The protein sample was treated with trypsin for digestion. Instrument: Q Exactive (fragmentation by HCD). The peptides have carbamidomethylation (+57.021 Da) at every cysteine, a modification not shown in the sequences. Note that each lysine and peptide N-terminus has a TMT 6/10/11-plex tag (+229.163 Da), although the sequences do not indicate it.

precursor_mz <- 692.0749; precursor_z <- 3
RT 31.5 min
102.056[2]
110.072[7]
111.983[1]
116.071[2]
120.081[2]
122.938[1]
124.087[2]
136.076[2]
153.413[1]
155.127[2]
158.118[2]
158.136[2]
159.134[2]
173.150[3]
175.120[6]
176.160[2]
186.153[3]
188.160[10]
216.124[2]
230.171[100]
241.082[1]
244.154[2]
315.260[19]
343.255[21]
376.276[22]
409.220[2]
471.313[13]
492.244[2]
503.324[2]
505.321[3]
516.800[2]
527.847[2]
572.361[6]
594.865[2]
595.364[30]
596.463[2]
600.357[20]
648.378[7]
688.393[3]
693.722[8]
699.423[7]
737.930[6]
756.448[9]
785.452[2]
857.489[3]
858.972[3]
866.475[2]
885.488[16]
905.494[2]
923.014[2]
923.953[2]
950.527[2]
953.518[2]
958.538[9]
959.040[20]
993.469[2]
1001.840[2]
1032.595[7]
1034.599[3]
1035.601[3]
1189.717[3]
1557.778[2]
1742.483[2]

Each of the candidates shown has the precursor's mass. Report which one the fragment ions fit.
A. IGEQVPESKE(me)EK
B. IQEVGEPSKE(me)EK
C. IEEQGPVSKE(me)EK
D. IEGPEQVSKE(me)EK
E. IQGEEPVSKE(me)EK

B
b and y ions with a match: 8 for A, 16 for B, 7 for C, 7 for D and 8 for E.

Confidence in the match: 90%
Annotated peaks: 230.171 = tag ion; 595.364 = y6²⁺; 376.276 = y1; 343.255 = b1; 600.357 = b3; 315.260 = a1; 885.488 = b6; 471.313 = b2; 756.448 = b5; 699.423 = b4; 648.378 = y3; 737.930 = y9²⁺; 572.361 = a3; 505.321 = y2; 1189.717 = y6; 688.393 = y8²⁺; 857.489 = a6; 785.452 = b10²⁺; 866.475 = y11²⁺; 503.324 = y4²⁺; 102.056 = immonium E; 244.154 = y2-H2O²⁺